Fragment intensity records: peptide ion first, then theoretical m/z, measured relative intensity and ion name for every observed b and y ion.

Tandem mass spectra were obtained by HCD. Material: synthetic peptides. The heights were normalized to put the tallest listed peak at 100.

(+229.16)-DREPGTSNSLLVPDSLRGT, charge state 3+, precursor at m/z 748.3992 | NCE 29
251.153 (4) [b2^2]
315.674 (8) [b3^2]
333.188 (2) [y3]
345.197 (5) [b1]
364.200 (1) [b4^2]
373.196 (21) [y7^2]
422.730 (3) [y8^2]
443.235 (2) [b6^2]
446.272 (1) [y4]
486.751 (2) [b7^2]
533.304 (37) [y5]
543.773 (11) [b8^2]
587.289 (44) [b9^2]
630.341 (17) [b3]
643.831 (81) [b10^2]
648.331 (7) [y6]
700.373 (100) [b11^2]
727.394 (4) [b4]
745.384 (91) [y7]
749.907 (63) [b12^2]
844.452 (27) [y8]
855.947 (18) [b14^2]
950.000 (1) [y18^2]
957.536 (22) [y9]
1070.620 (4) [y10]
1157.652 (3) [y11]
1173.570 (2) [b9]
1286.654 (4) [b10]
1399.738 (2) [b11]
1498.806 (2) [b12]

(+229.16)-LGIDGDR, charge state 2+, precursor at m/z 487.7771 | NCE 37
175.119 (100) [y1]
290.146 (2) [y2]
343.254 (19) [b1]
347.167 (97) [y3]
400.276 (23) [b2]
462.194 (4) [y4]
513.360 (18) [b3]
575.278 (2) [y5]
628.387 (61) [b4]
632.300 (23) [y6]
685.408 (11) [b5]
800.435 (43) [b6]

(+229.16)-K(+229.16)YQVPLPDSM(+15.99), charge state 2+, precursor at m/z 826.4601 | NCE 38
166.053 (34) [y1]
253.085 (68) [y2]
368.112 (13) [y3]
465.165 (100) [y4]
537.839 (28) [b5^2]
578.249 (4) [y5]
587.428 (45) [b1]
594.381 (40) [b6^2]
675.302 (4) [y6]
700.421 (9) [b8^2]
750.491 (25) [b2]
878.550 (77) [b3]
977.618 (51) [b4]
1074.671 (6) [b5]
1187.755 (11) [b6]